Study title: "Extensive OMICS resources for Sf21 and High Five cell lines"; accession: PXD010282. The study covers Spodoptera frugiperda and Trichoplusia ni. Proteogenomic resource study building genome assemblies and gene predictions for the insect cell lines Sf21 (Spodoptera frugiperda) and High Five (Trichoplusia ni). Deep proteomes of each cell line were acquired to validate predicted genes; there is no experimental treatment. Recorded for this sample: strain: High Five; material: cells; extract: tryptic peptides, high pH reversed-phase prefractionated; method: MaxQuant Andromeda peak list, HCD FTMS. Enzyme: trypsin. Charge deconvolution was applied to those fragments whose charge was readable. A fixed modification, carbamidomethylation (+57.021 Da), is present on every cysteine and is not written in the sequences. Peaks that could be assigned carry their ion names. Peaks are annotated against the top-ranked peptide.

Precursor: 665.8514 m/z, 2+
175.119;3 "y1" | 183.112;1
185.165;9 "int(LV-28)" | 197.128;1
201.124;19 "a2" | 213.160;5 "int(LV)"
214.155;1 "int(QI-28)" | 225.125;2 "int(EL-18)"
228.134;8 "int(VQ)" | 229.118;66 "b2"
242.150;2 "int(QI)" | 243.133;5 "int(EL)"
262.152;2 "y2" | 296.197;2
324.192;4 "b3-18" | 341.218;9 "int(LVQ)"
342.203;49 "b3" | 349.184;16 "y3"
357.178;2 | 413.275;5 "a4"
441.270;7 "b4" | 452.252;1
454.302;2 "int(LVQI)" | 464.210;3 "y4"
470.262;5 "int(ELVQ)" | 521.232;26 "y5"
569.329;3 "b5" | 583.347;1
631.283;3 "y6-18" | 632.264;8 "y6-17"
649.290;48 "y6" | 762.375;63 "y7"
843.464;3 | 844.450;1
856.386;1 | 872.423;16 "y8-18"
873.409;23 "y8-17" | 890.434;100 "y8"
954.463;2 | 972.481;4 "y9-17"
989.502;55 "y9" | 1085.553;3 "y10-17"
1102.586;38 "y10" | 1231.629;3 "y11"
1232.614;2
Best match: VELVQIQGDSSR
P(correct): 0.99
Formula: C55H95N17O21
Calculated monoisotopic mass: 1329.6888 Da
Explained intensity: 97%
Backbone bonds with an ion: 11 of 11
Source protein: cGMP-dependent protein kinase (LOC113492093, A0A7E5VA85)
Position in protein: 768-779
Organism: Trichoplusia ni
Order taken from the database: none